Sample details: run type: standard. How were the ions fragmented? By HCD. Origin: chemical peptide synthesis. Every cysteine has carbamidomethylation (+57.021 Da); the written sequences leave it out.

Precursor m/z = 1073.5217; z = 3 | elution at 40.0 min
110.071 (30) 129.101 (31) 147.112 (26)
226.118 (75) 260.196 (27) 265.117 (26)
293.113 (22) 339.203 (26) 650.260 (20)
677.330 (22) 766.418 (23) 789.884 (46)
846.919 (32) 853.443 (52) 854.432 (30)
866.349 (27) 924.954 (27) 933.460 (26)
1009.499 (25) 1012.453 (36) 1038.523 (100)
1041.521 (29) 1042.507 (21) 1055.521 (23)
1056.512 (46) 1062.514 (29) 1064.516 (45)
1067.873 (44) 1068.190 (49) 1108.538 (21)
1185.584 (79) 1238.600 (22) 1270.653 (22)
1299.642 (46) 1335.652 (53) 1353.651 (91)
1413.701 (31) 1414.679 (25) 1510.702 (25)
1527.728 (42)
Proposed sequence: EYYHGSFKILDPQINNNFGQSNTYQLK
Estimated probability: 0.99
Mods: none | Formula: C146H212N38O45 | Bonds covered: 15 of 26 | Residues whose order the peaks leave open: E1-Y2, Y3-G5, S6-K8, P12-Q13, G19-Q20, N22-Q25
Fragment annotation:
m/z 1038.523: y9+
m/z 1353.651: b11+
m/z 1185.584: y10+
m/z 226.118: PQ internal
m/z 1335.652: b11-H2O+
m/z 853.443: y7+
m/z 789.884: b13++
m/z 1299.642: y11+
m/z 1527.728: y13+
m/z 1012.453: b8+
m/z 129.101: y1-H2O+
m/z 1413.701: y12+
m/z 110.071: imm. H
m/z 924.954: y16-NH3++
m/z 260.196: y2+
m/z 866.349: b7-H2O+
m/z 933.460: y16++
m/z 339.203: PQI internal
m/z 265.117: a2+
m/z 147.112: y1+
m/z 1510.702: y13-NH3+
m/z 766.418: y6+
m/z 677.330: b11++
m/z 293.113: b2+
m/z 1238.600: b10+
m/z 650.260: b5+